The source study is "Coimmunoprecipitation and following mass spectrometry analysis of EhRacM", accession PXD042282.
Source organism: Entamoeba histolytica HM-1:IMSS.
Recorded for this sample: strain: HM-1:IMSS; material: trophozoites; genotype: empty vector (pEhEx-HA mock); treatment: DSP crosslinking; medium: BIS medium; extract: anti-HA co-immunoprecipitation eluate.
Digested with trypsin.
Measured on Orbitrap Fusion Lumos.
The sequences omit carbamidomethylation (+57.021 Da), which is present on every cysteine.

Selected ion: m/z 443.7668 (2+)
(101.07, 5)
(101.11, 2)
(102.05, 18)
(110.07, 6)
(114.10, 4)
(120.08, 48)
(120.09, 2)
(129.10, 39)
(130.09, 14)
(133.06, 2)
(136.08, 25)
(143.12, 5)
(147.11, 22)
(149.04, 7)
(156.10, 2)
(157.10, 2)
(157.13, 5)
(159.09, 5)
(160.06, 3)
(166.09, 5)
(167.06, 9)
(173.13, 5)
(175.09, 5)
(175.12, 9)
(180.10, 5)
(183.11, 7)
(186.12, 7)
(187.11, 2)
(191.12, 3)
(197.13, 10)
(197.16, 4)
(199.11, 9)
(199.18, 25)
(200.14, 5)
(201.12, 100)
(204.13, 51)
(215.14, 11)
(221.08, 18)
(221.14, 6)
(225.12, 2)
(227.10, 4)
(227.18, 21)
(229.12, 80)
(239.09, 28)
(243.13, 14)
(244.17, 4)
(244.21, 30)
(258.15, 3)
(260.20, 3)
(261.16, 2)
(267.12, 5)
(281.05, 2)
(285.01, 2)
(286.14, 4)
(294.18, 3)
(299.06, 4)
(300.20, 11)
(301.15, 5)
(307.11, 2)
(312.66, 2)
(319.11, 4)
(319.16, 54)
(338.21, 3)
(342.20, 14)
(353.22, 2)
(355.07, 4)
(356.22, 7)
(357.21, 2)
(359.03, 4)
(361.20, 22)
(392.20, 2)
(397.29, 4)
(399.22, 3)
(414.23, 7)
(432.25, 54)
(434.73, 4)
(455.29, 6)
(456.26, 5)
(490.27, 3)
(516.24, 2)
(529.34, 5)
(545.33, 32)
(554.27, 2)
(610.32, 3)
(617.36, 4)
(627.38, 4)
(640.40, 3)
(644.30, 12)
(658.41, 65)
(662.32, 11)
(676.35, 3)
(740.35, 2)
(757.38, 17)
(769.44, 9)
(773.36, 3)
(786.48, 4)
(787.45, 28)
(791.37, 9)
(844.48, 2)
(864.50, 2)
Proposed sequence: VELIIDGK
Reliability: very strong, 99%
Modified residues: none
Chemical formula: C40H71N9O13
Error: +2.2 ppm
Matched intensity: 60%
Source protein: CXXC-rich protein (EHI_111990, C4M7I1)
Position in protein: 272-279
Organism: Entamoeba histolytica
Matched peaks:
101.11 immonium K
102.05 immonium E
129.10 y(1)-H2O
130.09 y(1)-NH3
147.11 y(1)
186.12 y(2)-H2O
187.11 y(2)-NH3
199.18 internal LI-CO
201.12 a(2)
204.13 y(2)
215.14 internal EL-CO
225.12 internal EL-H2O
227.18 internal LI
229.12 b(2)
243.13 internal EL
286.14 internal IDG
301.15 y(3)-H2O
319.16 y(3)
338.21 internal ELI-H2O
342.20 b(3)
356.22 internal ELI
399.22 internal IIDG
414.23 y(4)-H2O
432.25 y(4)
455.29 b(4)
545.33 y(5)
640.40 y(6)-H2O
658.41 y(6)
769.44 y(7)-H2O
787.45 y(7)